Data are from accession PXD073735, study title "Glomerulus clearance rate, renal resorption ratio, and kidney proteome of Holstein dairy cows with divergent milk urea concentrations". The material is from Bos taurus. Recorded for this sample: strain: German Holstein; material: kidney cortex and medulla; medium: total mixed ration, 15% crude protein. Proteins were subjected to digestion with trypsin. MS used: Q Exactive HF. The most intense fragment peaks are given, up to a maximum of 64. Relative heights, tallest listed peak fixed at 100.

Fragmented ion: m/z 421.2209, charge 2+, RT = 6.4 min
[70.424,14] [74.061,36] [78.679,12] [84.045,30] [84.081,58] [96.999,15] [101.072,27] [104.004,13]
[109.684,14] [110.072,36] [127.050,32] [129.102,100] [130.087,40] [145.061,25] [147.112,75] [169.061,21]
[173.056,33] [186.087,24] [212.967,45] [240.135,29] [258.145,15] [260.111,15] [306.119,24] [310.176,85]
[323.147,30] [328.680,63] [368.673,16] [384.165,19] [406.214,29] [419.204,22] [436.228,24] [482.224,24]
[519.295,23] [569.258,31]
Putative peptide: ANHIMQK [95%]
Modified residues: none; Calculated mass: 840.4276 Da; Precursor mass error: -0.4 ppm; Matched intensity: 58%; Observed mass: 840.427 Da; Order taken from the database: A1-N2, M5-Q6
Fragment matches:
[70.424,14][?] [74.061,36][?] [78.679,12][?] [84.045,30][immonium Q-NH3] [84.081,58][immonium K-NH3] [96.999,15][?] [101.072,27][immonium Q] [104.004,13][?]
[109.684,14][?] [110.072,36][immonium H] [127.050,32][?] [129.102,100][y1-H2O] [130.087,40][y1-NH3] [145.061,25][?] [147.112,75][y1] [169.061,21][b2-NH3]
[173.056,33][?] [186.087,24][b2] [212.967,45][?] [240.135,29][?] [258.145,15][y2-NH3] [260.111,15][?] [306.119,24][b3-NH3] [310.176,85][?]
[323.147,30][b3] [328.680,63][y5(2+)] [368.673,16][?] [384.165,19][?] [406.214,29][y3] [419.204,22][b4-NH3] [436.228,24][b4] [482.224,24][?]
[519.295,23][y4] [569.258,31][?]